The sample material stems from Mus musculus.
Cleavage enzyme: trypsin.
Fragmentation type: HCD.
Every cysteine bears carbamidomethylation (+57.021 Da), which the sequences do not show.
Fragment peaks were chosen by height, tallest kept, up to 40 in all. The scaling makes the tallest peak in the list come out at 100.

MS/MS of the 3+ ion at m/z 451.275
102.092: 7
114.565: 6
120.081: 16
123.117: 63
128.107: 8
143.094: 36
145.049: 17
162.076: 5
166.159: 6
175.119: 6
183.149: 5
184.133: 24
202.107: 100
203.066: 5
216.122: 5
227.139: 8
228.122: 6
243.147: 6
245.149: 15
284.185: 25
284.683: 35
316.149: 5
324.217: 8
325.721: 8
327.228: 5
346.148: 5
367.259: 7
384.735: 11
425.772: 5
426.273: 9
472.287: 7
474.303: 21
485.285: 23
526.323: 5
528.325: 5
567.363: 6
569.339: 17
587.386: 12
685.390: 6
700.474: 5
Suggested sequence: (+26)-ALKPTVFPTVPR
Chance of being right: 0.30
Observed mass: 1350.803 Da
Marked peaks: 120.081: imm. F, 175.119: y1, 183.149: a2, 472.287: y4, 569.339: y5